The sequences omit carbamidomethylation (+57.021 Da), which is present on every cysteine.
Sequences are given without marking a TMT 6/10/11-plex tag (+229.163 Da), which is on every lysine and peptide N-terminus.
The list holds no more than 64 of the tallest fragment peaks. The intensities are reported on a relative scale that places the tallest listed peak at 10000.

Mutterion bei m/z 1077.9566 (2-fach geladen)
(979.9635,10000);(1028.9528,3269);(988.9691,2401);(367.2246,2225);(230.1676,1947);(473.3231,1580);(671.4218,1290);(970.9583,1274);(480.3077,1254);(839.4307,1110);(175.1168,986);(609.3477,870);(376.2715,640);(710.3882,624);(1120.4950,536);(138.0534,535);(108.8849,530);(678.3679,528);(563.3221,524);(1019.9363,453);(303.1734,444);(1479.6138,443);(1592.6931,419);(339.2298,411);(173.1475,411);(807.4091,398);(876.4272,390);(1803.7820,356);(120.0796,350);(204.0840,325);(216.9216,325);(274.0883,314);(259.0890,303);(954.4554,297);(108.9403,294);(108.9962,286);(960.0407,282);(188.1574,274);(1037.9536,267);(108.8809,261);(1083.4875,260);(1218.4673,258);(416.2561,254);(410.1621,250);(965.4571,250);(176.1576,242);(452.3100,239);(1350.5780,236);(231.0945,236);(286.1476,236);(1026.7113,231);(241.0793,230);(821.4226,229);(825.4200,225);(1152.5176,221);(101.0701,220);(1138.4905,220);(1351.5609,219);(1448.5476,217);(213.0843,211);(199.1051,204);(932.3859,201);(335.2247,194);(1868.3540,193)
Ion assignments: 175.12 is y1 +R, 303.17 is y2 +Q, 416.26 is y3 +L, 563.32 is y4 +F, 710.39 is y5 +F, 839.43 is y6 +E, 954.46 is y7 +D, 1083.49 is y8 +E, 367.22 is b1 +H, 480.31 is b2 +I, 609.35 is b3 +E, 286.15 is y2-NH3, 821.42 is y6-H2O, 1152.52 is y9-H3PO4, 1448.55 is y11-H3PO4, 678.37 is b4-H3PO4, 807.41 is b5-H3PO4, 1218.47 is b8-H3PO4, 339.23 is a1, 452.31 is a2, 1028.95 is prec-H3PO4++, 101.07 is imm. Q, 120.08 is imm. F, 230.17 is cleaved tag
Candidates:
1) HIES(+79.97)ES(+79.97)EDEFFLQR (prob. 99%)
Modifications: phosphorylation on S4 and phosphorylation on S6 | Chemical formula: C85[13C]4H134N21[15N]O36P2 | Mass error: +3.5 ppm | Matched intensity: 39% | Source protein: Prestin (slc26a5, Q7T2C4) | Position in protein: 635-648 | Observed mass: 2153.899 Da | Order not shown by the fragments: S4-S6

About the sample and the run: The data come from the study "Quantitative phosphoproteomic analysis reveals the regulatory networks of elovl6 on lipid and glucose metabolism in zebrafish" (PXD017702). Organism: Danio rerio. Recorded for this sample: material: liver; extract: IMAC phosphopeptide enrichment; tmt mix: wild type and elovl6 knockout livers. Proteolysis was carried out with trypsin. The fragmentation method was HCD, and the measurements were made on Q Exactive Plus.